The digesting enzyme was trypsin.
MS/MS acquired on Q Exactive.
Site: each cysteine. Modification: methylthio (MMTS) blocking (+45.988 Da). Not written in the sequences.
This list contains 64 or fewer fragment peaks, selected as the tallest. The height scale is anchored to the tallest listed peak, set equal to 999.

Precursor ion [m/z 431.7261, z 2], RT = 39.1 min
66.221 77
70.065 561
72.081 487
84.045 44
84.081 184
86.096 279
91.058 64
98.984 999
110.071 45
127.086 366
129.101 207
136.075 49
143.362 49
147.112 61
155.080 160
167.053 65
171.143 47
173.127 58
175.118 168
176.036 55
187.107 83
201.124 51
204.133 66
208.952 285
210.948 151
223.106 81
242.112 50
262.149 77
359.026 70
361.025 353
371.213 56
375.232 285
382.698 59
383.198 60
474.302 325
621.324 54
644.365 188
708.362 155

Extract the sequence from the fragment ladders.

The 2+ precursor at m/z 431.7261 corresponds to a neutral mass of 861.438 Da.

y series, read from the C-terminus, beginning at water plus a proton (19.018):
y1 175.118: +156.100 = R
y2 262.149: +87.031 = S
y3 375.232: +113.083 = L/I
y4 474.302: +99.070 = V
y6 708.362: +234.060 = a gap (could be M(+15.99) + S, in either order)
Remaining mass between the last y ion and MH+: 154.08 = a gap (could be G + P, in either order)

The b-ion series, read from the N-terminus, with a start of 1.007 (one proton):
b2 155.080: +154.073 = a gap (could be G + P, in either order)
b3 242.112: +87.032 = S

From b 242.112, y 474.302 and the neutral mass: 147.04 = M(+15.99)

Together the steps give [154.073 Da]SM[Oxidation]VLSR, with each open stretch written as its mass. Mass does not tell L from I, so L stands for either.

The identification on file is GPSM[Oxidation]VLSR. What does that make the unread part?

154.073: GP, 154.074 by calculation
The peptide's calculated mass is 861.438 Da.

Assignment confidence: 99%
Peak assignments: 70.065: immonium P | 72.081: immonium V | 127.086: a(2)+ | 474.302: y(4)+ | 375.232: y(3)+ | 86.096: immonium L/I | 644.365: y(6)-CH4SO+ | 175.118: y(1)+ | 155.080: b(2)+ | 708.362: y(6)+ | 262.149: y(2)+ | 173.127: int(LS-CO) | 201.124: int(LS) | 242.112: b(3)+